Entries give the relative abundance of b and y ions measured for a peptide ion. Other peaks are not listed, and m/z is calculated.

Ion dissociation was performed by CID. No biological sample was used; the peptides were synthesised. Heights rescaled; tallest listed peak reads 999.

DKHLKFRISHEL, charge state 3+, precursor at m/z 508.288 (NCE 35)
- 191.0977 : 8 "b(3)++"
- 243.1214 : 112 "y(4)++"
- 244.1292 : 100 "b(2)+"
- 261.1445 : 26 "y(2)+"
- 299.6634 : 8 "y(5)++"
- 381.1881 : 18 "b(3)+"
- 385.2214 : 61 "b(6)++"
- 398.2034 : 36 "y(3)+"
- 451.2481 : 523 "y(7)++"
- 463.2720 : 45 "b(7)++"
- 485.2354 : 150 "y(4)+"
- 494.2722 : 132 "b(4)+"
- 515.2957 : 42 "y(8)++"
- 563.3300 : 39 "b(9)++"
- 571.8376 : 120 "y(9)++"
- 598.3195 : 28 "y(5)+"
- 631.8594 : 320 "b(10)++"
- 640.3671 : 999 "y(10)++"
- 696.3807 : 168 "b(11)++"
- 704.4146 : 47 "y(11)++"
- 754.4206 : 33 "y(6)+"
- 769.4355 : 36 "b(6)+"
- 901.4890 : 26 "y(7)+"
- 925.5366 : 5 "b(7)+"
- 1029.5840 : 34 "y(8)+"
- 1125.6527 : 2 "b(9)+"
- 1142.6681 : 3 "y(9)+"

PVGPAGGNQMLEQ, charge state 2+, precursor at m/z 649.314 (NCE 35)
- 197.1284 : 15 "b(2)+"
- 254.1499 : 26 "b(3)+"
- 276.1190 : 194 "y(2)+"
- 351.2027 : 23 "b(4)+"
- 389.2031 : 185 "y(3)+"
- 422.2398 : 108 "b(5)+"
- 479.2613 : 55 "b(6)+"
- 520.2435 : 205 "y(4)+"
- 536.2827 : 40 "b(7)+"
- 762.3451 : 42 "y(6)+"
- 778.3842 : 195 "b(9)+"
- 819.3665 : 66 "y(7)+"
- 876.3880 : 122 "y(8)+"
- 909.4247 : 398 "b(10)+"
- 947.4251 : 6 "y(9)+"
- 1022.5088 : 999 "b(11)+"
- 1044.4779 : 69 "y(10)+"
- 1101.4994 : 8 "y(11)+"
- 1151.5514 : 779 "b(12)+"

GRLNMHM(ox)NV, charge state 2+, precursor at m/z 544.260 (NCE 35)
- 214.1299 : 16 "b(2)+"
- 221.1321 : 4 "b(4)++"
- 232.1292 : 15 "y(2)+"
- 324.1356 : 4 "y(5)++"
- 327.2139 : 18 "b(3)+"
- 355.1818 : 65 "b(6)++"
- 379.1646 : 81 "y(3)+"
- 381.1571 : 13 "y(6)++"
- 428.6995 : 501 "b(7)++"
- 437.6991 : 359 "y(7)++"
- 441.2568 : 71 "b(4)+"
- 485.7209 : 999 "b(8)++"
- 516.2235 : 152 "y(4)+"
- 572.2973 : 116 "b(5)+"
- 647.2640 : 24 "y(5)+"
- 709.3563 : 223 "b(6)+"
- 761.3069 : 6 "y(6)+"
- 856.3917 : 75 "b(7)+"
- 874.3910 : 109 "y(7)+"
- 970.4346 : 4 "b(8)+"

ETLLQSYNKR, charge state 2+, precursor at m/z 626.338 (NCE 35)
- 231.0975 : 35 "b(2)+"
- 303.2139 : 63 "y(2)+"
- 334.1797 : 1 "y(5)++"
- 344.1816 : 154 "b(3)+"
- 398.2090 : 40 "y(6)++"
- 417.2568 : 112 "y(3)+"
- 454.7511 : 242 "y(7)++"
- 457.2657 : 71 "b(4)+"
- 511.2931 : 413 "y(8)++"
- 539.2824 : 7 "b(9)++"
- 561.8170 : 291 "y(9)++"
- 580.3202 : 221 "y(4)+"
- 585.3243 : 36 "b(5)+"
- 667.3522 : 920 "y(5)+"
- 672.3563 : 13 "b(6)+"
- 795.4108 : 999 "y(6)+"
- 835.4196 : 9 "b(7)+"
- 908.4948 : 351 "y(7)+"
- 949.4625 : 10 "b(8)+"
- 1021.5789 : 96 "y(8)+"
- 1077.5575 : 13 "b(9)+"

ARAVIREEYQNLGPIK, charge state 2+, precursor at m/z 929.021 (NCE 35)
- 260.1969 : 12 "y(2)+"
- 299.1826 : 38 "b(3)+"
- 357.2496 : 184 "y(3)+"
- 398.2510 : 120 "b(4)+"
- 414.2711 : 298 "y(4)+"
- 463.2643 : 51 "b(8)++"
- 511.3351 : 58 "b(5)+"
- 527.3552 : 288 "y(5)+"
- 531.2849 : 47 "y(9)++"
- 544.7960 : 121 "b(9)++"
- 641.3981 : 184 "y(6)+"
- 665.8467 : 426 "b(11)++"
- 667.4362 : 999 "b(6)+"
- 673.8568 : 74 "y(11)++"
- 722.3888 : 220 "b(12)++"
- 730.3988 : 121 "y(12)++"
- 750.8995 : 651 "b(13)++"
- 769.4567 : 221 "y(7)+"
- 796.4788 : 331 "b(7)+"
- 799.4259 : 309 "b(14)++"
- 815.4516 : 189 "y(14)++"
- 893.5021 : 424 "y(15)++"
- 932.5200 : 31 "y(8)+"
- 1061.5626 : 577 "y(9)+"
- 1088.5847 : 25 "b(9)+"
- 1190.6052 : 182 "y(10)+"
- 1216.6433 : 188 "b(10)+"
- 1330.6863 : 149 "b(11)+"
- 1443.7703 : 186 "b(12)+"
- 1459.7904 : 152 "y(12)+"
- 1500.7917 : 122 "b(13)+"
- 1558.8588 : 40 "y(13)+"
- 1597.8445 : 20 "b(14)+"
- 1629.8959 : 133 "y(14)+"
- 1710.9286 : 26 "b(15)+"

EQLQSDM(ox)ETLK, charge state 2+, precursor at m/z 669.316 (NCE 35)
- 258.1085 : 49 "b(2)+"
- 260.1969 : 33 "y(2)+"
- 361.2445 : 61 "y(3)+"
- 371.1925 : 26 "b(3)+"
- 420.1944 : 1 "y(7)++"
- 484.2237 : 132 "y(8)++"
- 490.2871 : 72 "y(4)+"
- 499.2511 : 29 "b(4)+"
- 540.7657 : 372 "y(9)++"
- 586.2831 : 12 "b(5)+"
- 604.7950 : 14 "y(10)++"
- 637.3225 : 156 "y(5)+"
- 701.3101 : 11 "b(6)+"
- 752.3495 : 209 "y(6)+"
- 839.3815 : 999 "y(7)+"
- 848.3455 : 8 "b(7)+"
- 967.4401 : 362 "y(8)+"
- 977.3881 : 13 "b(8)+"
- 1078.4358 : 12 "b(9)+"
- 1080.5242 : 178 "y(9)+"
- 1191.5198 : 27 "b(10)+"
- 1208.5828 : 1 "y(10)+"

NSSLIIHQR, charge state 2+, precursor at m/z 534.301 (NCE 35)
- 175.1190 : 49 "y(1)+"
- 202.0822 : 170 "b(2)+"
- 277.1639 : 9 "y(4)++"
- 289.1143 : 44 "b(3)+"
- 303.1775 : 324 "y(2)+"
- 333.7059 : 27 "y(5)++"
- 383.2163 : 22 "b(7)++"
- 390.2480 : 68 "y(6)++"
- 402.1983 : 153 "b(4)+"
- 433.7640 : 494 "y(7)++"
- 440.2365 : 714 "y(3)+"
- 447.2456 : 15 "b(8)++"
- 477.2800 : 249 "y(8)++"
- 515.2824 : 256 "b(5)+"
- 553.3205 : 999 "y(4)+"
- 628.3665 : 77 "b(6)+"
- 666.4045 : 783 "y(5)+"
- 765.4254 : 222 "b(7)+"
- 779.4886 : 334 "y(6)+"
- 866.5207 : 231 "y(7)+"
- 893.4839 : 84 "b(8)+"
- 953.5527 : 15 "y(8)+"

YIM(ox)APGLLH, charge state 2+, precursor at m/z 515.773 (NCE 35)
- 156.0768 : 35 "y(1)+"
- 220.1368 : 2 "y(4)++"
- 268.6632 : 9 "y(5)++"
- 269.1608 : 27 "y(2)+"
- 277.1547 : 236 "b(2)+"
- 304.1818 : 1 "y(6)++"
- 377.6995 : 265 "y(7)++"
- 382.2449 : 19 "y(3)+"
- 424.1901 : 264 "b(3)+"
- 434.2415 : 132 "y(8)++"
- 439.2664 : 36 "y(4)+"
- 495.2272 : 228 "b(4)+"
- 536.3191 : 460 "y(5)+"
- 592.2800 : 10 "b(5)+"
- 607.3562 : 403 "y(6)+"
- 649.3014 : 2 "b(6)+"
- 754.3916 : 999 "y(7)+"
- 762.3855 : 17 "b(7)+"
- 867.4757 : 6 "y(8)+"
- 875.4695 : 69 "b(8)+"

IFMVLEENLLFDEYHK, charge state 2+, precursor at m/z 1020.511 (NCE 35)
- 284.1717 : 7 "y(2)+"
- 392.2002 : 169 "b(3)+"
- 447.2350 : 119 "y(3)+"
- 491.2686 : 200 "b(4)+"
- 576.2776 : 381 "y(4)+"
- 589.7957 : 6 "y(9)++"
- 604.3527 : 107 "b(5)+"
- 654.3170 : 33 "y(10)++"
- 691.3046 : 539 "y(5)+"
- 718.8383 : 46 "y(11)++"
- 733.3953 : 140 "b(6)+"
- 775.3803 : 128 "y(12)++"
- 824.9145 : 264 "y(13)++"
- 838.3730 : 999 "y(6)+"
- 862.4379 : 187 "b(7)+"
- 890.4348 : 530 "y(14)++"
- 947.4582 : 64 "b(15)++"
- 951.4570 : 886 "y(7)+"
- 963.9689 : 86 "y(15)++"
- 976.4808 : 288 "b(8)+"
- 1064.5411 : 331 "y(8)+"
- 1089.5649 : 598 "b(9)+"
- 1178.5841 : 518 "y(9)+"
- 1202.6489 : 383 "b(10)+"
- 1307.6266 : 643 "y(10)+"
- 1349.7174 : 156 "b(11)+"
- 1436.6692 : 797 "y(11)+"
- 1464.7443 : 117 "b(12)+"
- 1549.7533 : 558 "y(12)+"
- 1593.7869 : 52 "b(13)+"
- 1648.8217 : 94 "y(13)+"
- 1756.8502 : 33 "b(14)+"
- 1779.8622 : 49 "y(14)+"
- 1893.9092 : 70 "b(15)+"

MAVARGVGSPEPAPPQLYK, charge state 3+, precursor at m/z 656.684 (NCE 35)
- 203.0849 : 17 "b(2)+"
- 212.1337 : 2 "y(3)++"
- 265.1494 : 5 "b(5)++"
- 276.1630 : 8 "y(4)++"
- 302.1533 : 17 "b(3)+"
- 310.1761 : 18 "y(2)+"
- 343.1943 : 7 "b(7)++"
- 373.1904 : 145 "b(4)+"
- 373.2158 : 145 "y(6)++"
- 415.2211 : 16 "b(9)++"
- 423.2602 : 19 "y(3)+"
- 457.2607 : 999 "y(8)++"
- 463.7475 : 32 "b(10)++"
- 528.2687 : 511 "b(11)++"
- 529.2915 : 50 "b(5)+"
- 551.3188 : 38 "y(4)+"
- 570.3084 : 495 "y(10)++"
- 576.7952 : 93 "b(12)++"
- 612.3137 : 246 "b(13)++"
- 613.8244 : 78 "y(11)++"
- 642.3351 : 181 "y(12)++"
- 685.3814 : 110 "b(7)+"
- 709.3665 : 26 "b(15)++"
- 720.3801 : 21 "y(14)++"
- 742.4028 : 100 "b(8)+"
- 745.4243 : 442 "y(6)+"
- 773.3958 : 23 "b(16)++"
- 798.4307 : 34 "y(15)++"
- 816.4614 : 76 "y(7)+"
- 829.4349 : 435 "b(9)+"
- 829.9378 : 435 "b(17)++"
- 833.9492 : 90 "y(16)++"
- 883.4834 : 106 "y(17)++"
- 911.4694 : 32 "b(18)++"
- 913.5142 : 602 "y(8)+"
- 919.0020 : 41 "y(18)++"
- 926.4877 : 36 "b(10)+"
- 1042.5568 : 23 "y(9)+"
- 1055.5303 : 511 "b(11)+"
- 1139.6095 : 24 "y(10)+"
- 1152.5830 : 5 "b(12)+"
- 1223.6201 : 29 "b(13)+"

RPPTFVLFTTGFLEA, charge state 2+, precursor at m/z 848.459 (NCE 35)
- 254.1611 : 1 "b(2)+"
- 332.1816 : 20 "y(3)+"
- 351.2139 : 3 "b(3)+"
- 406.2449 : 6 "b(7)++"
- 452.2616 : 10 "b(4)+"
- 479.2500 : 11 "y(4)+"
- 530.3029 : 16 "b(9)++"
- 536.2715 : 23 "y(5)+"
- 580.8268 : 17 "b(10)++"
- 599.3300 : 15 "b(5)+"
- 609.3375 : 42 "b(11)++"
- 637.3192 : 36 "y(6)+"
- 682.8717 : 192 "b(12)++"
- 698.3984 : 100 "b(6)+"
- 738.3668 : 107 "y(7)+"
- 739.4138 : 213 "b(13)++"
- 803.9351 : 999 "b(14)++"
- 811.4825 : 149 "b(7)+"
- 885.4352 : 40 "y(8)+"
- 958.5509 : 100 "b(8)+"
- 998.5193 : 29 "y(9)+"
- 1059.5986 : 71 "b(9)+"
- 1097.5878 : 38 "y(10)+"
- 1160.6462 : 53 "b(10)+"
- 1217.6677 : 40 "b(11)+"
- 1244.6561 : 8 "y(11)+"
- 1345.7039 : 7 "y(12)+"
- 1364.7361 : 84 "b(12)+"
- 1442.7566 : 6 "y(13)+"
- 1477.8202 : 37 "b(13)+"
- 1539.8093 : 1 "y(14)+"
- 1606.8628 : 1 "b(14)+"

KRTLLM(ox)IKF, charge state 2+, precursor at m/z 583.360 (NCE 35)
- 166.0863 : 14 "y(1)+"
- 250.1712 : 7 "b(4)++"
- 285.2033 : 709 "b(2)+"
- 294.1812 : 63 "y(2)+"
- 334.1960 : 2 "y(5)++"
- 380.2309 : 36 "b(6)++"
- 386.2510 : 5 "b(3)+"
- 390.7380 : 19 "y(6)++"
- 407.2653 : 22 "y(3)+"
- 436.7729 : 126 "b(7)++"
- 441.2619 : 42 "y(7)++"
- 499.3351 : 23 "b(4)+"
- 500.8204 : 999 "b(8)++"
- 519.3124 : 83 "y(8)++"
- 612.4191 : 46 "b(5)+"
- 667.3848 : 15 "y(5)+"
- 759.4545 : 106 "b(6)+"
- 780.4688 : 8 "y(6)+"
- 872.5386 : 249 "b(7)+"
- 1000.6336 : 23 "b(8)+"
- 1037.6176 : 12 "y(8)+"